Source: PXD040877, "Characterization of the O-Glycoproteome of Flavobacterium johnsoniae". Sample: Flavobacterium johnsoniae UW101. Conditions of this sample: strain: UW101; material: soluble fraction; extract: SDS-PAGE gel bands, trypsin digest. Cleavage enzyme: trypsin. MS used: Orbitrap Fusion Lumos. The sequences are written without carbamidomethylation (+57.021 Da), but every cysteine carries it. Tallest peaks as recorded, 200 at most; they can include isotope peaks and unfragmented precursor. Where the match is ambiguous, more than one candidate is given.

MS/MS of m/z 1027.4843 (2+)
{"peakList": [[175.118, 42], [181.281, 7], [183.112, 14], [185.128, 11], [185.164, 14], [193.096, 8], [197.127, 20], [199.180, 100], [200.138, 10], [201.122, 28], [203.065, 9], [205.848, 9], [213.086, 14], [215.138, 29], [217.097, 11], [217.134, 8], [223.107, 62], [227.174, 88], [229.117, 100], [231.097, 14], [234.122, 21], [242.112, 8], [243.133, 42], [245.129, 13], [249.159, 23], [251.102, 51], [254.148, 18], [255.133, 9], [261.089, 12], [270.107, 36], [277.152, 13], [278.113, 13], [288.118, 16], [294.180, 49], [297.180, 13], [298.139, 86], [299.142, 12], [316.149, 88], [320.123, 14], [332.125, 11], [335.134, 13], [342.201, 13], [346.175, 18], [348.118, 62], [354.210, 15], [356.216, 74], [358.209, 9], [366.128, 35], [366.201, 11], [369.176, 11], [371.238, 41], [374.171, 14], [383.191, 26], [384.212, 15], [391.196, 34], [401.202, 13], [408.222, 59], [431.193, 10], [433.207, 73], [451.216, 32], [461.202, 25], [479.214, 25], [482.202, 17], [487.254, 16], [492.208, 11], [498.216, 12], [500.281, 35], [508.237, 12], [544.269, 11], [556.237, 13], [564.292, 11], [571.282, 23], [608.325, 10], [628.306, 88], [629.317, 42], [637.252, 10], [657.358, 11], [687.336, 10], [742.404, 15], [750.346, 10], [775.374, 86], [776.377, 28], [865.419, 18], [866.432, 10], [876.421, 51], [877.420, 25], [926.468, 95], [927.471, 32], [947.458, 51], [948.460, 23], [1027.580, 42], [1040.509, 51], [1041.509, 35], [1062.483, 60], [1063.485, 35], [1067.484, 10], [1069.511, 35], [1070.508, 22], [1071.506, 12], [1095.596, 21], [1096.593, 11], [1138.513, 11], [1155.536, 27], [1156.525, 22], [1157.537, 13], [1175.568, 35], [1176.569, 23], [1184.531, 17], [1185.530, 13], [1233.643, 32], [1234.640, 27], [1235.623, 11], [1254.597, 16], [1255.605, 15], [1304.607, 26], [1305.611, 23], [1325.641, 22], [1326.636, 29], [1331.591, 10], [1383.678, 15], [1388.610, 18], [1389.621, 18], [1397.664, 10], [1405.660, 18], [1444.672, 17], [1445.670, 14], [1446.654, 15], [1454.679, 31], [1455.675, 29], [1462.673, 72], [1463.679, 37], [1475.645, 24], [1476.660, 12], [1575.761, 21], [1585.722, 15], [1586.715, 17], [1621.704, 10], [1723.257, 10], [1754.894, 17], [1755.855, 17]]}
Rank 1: LDSYLGTEIDATFGYNFK
Confidence in the match: 99%
Precursor error: -6.8 ppm | Matched intensity: 41% | Cleavages seen: 15 of 17 | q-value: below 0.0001 | Order not shown by the fragments: L1-D2, F17-K18
Ions assigned: 201.122 is a2, 229.117 is b2, 270.107 is internal-GTE-H2O, 277.152 is y2-NH3, 288.118 is internal-GTE, 294.180 is y2, 298.139 is b3-H2O, 299.142 is b3-H2O isotope, 316.149 is b3, 335.134 is internal-GYN, 348.118 is internal-DSY-H2O, 366.128 is internal-DSY, 391.196 is y3-NH3, 401.202 is internal-LGTE, 408.222 is y3, 451.216 is a4, 461.202 is b4-H2O, 479.214 is b4, 482.202 is internal-FGYN, 571.282 is y4, 628.306 is y5, 775.374 is y6, 776.377 is y6 isotope, 876.421 is y7, 877.420 is y7 isotope, 947.458 is y8, 948.460 is y8 isotope, 1062.483 is y9, 1063.485 is y9 isotope, 1175.568 is y10, 1176.569 is y10 isotope, 1304.607 is y11, 1305.611 is y11 isotope, 1405.660 is y12, 1444.672 is y13-H2O, 1445.670 is y13-H2O isotope, 1462.673 is y13, 1463.679 is y13 isotope, 1575.761 is y14